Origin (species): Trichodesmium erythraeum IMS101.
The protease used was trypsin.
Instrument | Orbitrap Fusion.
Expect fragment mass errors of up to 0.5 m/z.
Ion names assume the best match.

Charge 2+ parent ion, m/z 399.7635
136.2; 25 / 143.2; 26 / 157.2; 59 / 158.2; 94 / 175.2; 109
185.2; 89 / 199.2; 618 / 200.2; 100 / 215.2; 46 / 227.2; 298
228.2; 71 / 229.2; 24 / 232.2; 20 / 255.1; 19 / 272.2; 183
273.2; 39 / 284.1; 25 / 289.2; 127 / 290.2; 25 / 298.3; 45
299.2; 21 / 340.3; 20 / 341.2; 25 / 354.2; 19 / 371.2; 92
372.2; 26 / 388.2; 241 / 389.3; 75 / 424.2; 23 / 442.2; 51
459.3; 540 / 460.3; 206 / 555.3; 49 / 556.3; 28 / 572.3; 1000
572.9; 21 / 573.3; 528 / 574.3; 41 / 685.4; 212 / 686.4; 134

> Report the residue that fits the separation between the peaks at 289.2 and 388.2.
The difference is 99.0, which corresponds to valine (V), residue mass 99.1.

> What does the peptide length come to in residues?
Peptide length = 8 residues.

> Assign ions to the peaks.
{"175.2": "y1 +R", "232.2": "y2 +G", "289.2": "y3 +G", "388.2": "y4 +V", "459.3": "y5 +A", "572.3": "y6 +L", "685.4": "y7 +L", "227.2": "b2 +IL", "340.3": "b3 +L", "157.2": "y1-H2O", "215.2": "y2-NH3", "272.2": "y3-NH3", "371.2": "y4-NH3", "442.2": "y5-NH3", "555.3": "y6-NH3", "199.2": "a2", "372.2": "y4-NH3 13C", "389.3": "y4 13C", "460.3": "y5 13C"}

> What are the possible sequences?
ILLAVGGR
Assignment confidence: high, 99%
Next best: none in contention